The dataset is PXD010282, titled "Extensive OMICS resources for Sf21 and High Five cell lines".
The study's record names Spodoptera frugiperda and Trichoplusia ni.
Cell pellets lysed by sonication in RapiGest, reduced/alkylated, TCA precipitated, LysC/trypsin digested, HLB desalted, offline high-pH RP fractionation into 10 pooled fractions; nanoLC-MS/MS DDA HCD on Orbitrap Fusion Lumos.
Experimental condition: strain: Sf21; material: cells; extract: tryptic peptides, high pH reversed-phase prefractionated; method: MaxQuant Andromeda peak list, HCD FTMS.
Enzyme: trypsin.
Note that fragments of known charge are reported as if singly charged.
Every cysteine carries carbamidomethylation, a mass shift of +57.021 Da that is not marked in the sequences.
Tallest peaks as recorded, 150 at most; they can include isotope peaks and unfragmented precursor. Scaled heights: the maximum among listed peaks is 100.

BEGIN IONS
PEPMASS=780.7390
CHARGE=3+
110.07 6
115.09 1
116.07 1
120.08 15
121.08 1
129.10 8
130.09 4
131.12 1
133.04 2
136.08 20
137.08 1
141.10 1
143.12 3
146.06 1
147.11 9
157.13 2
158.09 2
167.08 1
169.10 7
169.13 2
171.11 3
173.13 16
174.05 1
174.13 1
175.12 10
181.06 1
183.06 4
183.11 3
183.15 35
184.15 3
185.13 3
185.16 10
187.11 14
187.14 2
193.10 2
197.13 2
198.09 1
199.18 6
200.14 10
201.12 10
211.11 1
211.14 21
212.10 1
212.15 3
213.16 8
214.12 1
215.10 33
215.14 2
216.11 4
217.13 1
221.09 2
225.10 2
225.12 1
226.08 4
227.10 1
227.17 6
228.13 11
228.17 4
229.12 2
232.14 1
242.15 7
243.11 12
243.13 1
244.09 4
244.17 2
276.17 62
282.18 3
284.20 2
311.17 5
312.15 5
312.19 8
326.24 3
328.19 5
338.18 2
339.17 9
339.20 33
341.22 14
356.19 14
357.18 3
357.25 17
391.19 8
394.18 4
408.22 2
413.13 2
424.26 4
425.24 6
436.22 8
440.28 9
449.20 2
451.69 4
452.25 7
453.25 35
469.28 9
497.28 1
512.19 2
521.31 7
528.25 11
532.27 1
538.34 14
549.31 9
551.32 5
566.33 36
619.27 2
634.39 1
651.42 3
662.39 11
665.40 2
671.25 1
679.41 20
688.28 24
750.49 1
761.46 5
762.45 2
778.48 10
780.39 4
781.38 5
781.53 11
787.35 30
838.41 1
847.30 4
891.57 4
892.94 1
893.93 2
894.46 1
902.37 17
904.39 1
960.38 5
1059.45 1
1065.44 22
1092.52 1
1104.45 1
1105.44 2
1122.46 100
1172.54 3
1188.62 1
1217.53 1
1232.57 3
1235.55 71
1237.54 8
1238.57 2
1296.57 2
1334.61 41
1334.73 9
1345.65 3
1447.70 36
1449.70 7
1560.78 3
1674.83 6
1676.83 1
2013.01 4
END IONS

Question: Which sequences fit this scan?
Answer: VDIPLQNILVIGYDVCHDTR
ID confidence: almost certain

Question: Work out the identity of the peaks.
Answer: 175.12 y_1, 276.17 y_2, 391.19 y_3, 528.25 y_4, 688.28 y_5, 787.35 y_6, 394.18 y_6^2+, 902.37 y_7, 451.69 y_7^2+, 1065.44 y_8, 1122.46 y_9, 1235.55 y_10, 1334.61 y_11, 1447.70 y_12, 1560.78 y_13, 1674.83 y_14, 2013.01 y_17, 215.10 b_2, 328.19 b_3, 425.24 b_4, 158.09 y_1-17, 671.25 y_5-17, 1104.45 y_9-18, 1105.44 y_9-17, 1217.53 y_10-18, 892.94 y_15-18^2+, 187.11 a_2, 143.12 internal IG-28, 171.11 internal IG, 183.15 internal IP-28, 185.16 internal LV-28, 193.10 internal GY-28, 199.18 internal IL-28, 200.14 internal NI-28, 201.12 internal DI-28, 211.14 internal IP, 213.16 internal LV, 221.09 internal GY, 227.17 internal IL, 228.13 internal NI, 229.12 internal DI, 242.15 internal LQ, 243.11 internal QN, 326.24 internal ILV, 339.20 internal PLQ, 341.22 internal NIL, 356.19 internal LQN, 413.13 internal CHD, 440.28 internal NILV, 449.20 internal IGYD, 453.25 internal PLQN, 469.28 internal LQNI, 512.19 internal DVCH, 566.33 internal PLQNI, 679.41 internal PLQNIL, 110.07 H immonium, 133.04 C(cam) immonium, 136.08 Y immonium, 137.08 Y immonium isotope, 184.15 internal IP-28 isotope, 212.15 internal IP isotope, 216.11 b_2 isotope

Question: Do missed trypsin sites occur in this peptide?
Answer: No missed sites.

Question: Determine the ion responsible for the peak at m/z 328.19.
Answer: m/z 328.19 represents b_3, namely the first 3 residues (VDI), charge 1+.

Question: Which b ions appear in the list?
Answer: b2, b3 and b4.